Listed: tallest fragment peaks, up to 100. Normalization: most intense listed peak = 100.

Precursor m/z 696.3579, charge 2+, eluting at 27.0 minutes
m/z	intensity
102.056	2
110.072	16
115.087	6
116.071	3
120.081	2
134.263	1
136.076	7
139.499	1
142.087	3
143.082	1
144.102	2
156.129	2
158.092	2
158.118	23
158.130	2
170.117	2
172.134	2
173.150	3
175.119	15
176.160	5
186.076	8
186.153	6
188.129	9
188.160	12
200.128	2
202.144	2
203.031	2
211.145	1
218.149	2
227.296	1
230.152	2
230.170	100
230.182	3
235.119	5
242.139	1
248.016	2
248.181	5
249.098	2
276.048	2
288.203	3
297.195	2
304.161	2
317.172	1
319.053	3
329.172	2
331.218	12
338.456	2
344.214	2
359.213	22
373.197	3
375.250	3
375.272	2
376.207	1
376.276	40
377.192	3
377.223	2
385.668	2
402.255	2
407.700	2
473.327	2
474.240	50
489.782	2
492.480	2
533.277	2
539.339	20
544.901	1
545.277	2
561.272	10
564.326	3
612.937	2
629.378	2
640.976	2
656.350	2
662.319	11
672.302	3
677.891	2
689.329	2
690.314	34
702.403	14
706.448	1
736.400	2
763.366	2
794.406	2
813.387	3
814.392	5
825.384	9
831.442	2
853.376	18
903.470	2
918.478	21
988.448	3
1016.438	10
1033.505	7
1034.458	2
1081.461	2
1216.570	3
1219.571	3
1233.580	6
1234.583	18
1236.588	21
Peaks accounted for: 102.056 -> imm E, 136.076 -> imm Y, 230.170 -> intact tag, 331.218 -> a1, 359.213 -> b1, 376.276 -> y1, 474.240 -> b2, 533.277 -> a3, 539.339 -> y2, 561.272 -> b3, 662.319 -> a4, 672.302 -> b4-H2O, 690.314 -> b4, 702.403 -> y3, 825.384 -> a5, 831.442 -> y4, 853.376 -> b5, 918.478 -> y5, 988.448 -> a6, 1016.438 -> b6, 1033.505 -> y6
Top hit: [TMT6plex]-EDSEYYK[TMT6plex]
Certainty: very high
Formula: C57[13C]8H96N10[15N]2O21
Calculated monoisotopic mass: 1390.7022 Da
Precursor mass error: -0.7 ppm
Cleavages seen: 6 of 6
Protein match: Calsequestrin-2 (Casq2, O09161)
Protein's organism: Mus musculus
Cleavage: one end was not made by the enzyme
Order not shown by the fragments: none

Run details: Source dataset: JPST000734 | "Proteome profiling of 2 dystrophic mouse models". Taxon: Mus musculus. Experimental condition: strain: C57BL/6 background; material: tibialis anterior muscle; health: mixed: healthy and Duchenne muscular dystrophy models; time: 80 weeks of age; multiplexed genotypes: wild type, mdx, mdx52 (3 mice each); fraction: IEF fraction 23. The proteins underwent trypsin digestion. MS/MS on Q Exactive, fragmentation by HCD.